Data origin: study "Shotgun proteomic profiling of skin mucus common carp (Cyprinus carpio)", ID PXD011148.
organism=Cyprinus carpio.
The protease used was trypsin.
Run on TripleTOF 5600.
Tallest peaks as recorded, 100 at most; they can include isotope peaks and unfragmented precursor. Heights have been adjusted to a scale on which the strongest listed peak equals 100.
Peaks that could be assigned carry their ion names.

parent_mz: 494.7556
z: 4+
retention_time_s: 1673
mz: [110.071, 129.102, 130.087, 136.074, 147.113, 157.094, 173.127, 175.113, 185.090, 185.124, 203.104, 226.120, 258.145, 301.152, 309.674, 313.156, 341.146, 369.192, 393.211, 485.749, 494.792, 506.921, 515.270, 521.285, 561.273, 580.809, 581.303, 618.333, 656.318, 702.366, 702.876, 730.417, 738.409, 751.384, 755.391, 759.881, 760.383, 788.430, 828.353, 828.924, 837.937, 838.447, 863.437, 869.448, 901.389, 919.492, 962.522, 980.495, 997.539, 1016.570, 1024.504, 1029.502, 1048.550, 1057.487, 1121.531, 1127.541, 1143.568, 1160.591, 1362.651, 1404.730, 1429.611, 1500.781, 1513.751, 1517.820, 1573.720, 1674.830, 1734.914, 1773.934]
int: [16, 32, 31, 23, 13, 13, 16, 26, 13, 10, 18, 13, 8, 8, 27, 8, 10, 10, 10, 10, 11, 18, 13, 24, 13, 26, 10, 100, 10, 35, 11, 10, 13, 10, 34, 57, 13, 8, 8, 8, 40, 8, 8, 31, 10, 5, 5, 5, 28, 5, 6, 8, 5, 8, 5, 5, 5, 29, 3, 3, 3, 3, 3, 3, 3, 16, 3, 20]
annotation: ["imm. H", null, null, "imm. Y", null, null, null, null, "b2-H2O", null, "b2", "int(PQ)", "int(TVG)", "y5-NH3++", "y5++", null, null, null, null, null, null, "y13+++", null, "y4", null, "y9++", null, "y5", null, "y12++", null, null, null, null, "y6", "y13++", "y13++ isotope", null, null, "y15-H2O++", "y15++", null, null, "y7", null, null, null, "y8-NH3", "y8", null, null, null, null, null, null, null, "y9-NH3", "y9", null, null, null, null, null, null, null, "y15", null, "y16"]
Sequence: TTVGVDGSVYKNHPQFAR
Est. probability: 0.99
Modified residues: none; Chemical formula: C87H134N26O27; Order not shown by the fragments: G4-V5, G7-V9, Q15-R18